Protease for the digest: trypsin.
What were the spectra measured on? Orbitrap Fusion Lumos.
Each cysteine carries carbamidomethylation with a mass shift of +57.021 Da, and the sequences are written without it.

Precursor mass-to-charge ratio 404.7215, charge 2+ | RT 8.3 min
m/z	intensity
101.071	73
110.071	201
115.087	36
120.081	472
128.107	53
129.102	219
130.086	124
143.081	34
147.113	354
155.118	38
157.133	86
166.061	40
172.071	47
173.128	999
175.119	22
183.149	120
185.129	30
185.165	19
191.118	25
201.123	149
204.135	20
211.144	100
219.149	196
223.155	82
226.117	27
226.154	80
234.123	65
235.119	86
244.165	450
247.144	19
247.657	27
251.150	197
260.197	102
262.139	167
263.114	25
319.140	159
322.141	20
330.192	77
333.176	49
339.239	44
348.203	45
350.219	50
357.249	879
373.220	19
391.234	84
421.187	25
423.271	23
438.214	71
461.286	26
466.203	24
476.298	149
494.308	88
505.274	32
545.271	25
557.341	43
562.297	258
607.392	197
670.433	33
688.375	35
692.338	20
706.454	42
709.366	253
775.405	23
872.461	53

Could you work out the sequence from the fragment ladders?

The precursor, m/z 404.7215 with charge state 2+, has neutral mass 807.428 Da.

Starting from water plus a proton (19.018), the y series reads from the C-terminus:
y1 147.113: +128.095 = K
y2 244.165: +97.052 = P
y3 391.234: +147.069 = F
y4 505.274: +114.040 = N
y5 562.297: +57.023 = G
y6 709.366: +147.069 = F
Between the last y ion and the whole peptide (MH+): 99.07 = V

Peptide match VFGNFPK; calc. mass 807.428 Da.

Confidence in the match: very high
Matched peaks: 120.081 [F immonium]; 244.165 [y2]; 147.113 [y1]; 562.297 [y5]; 709.366 [y6]; 129.102 [y1-H2O]; 219.149 [a2]; 319.140 [int FGN]; 130.086 [y1-NH3]; 391.234 [y3]; 226.154 [y2-H2O]; 505.274 [y4]; 545.271 [y5-NH3]; 692.338 [y6-NH3]; 247.144 [b2]; 373.220 [y3-H2O]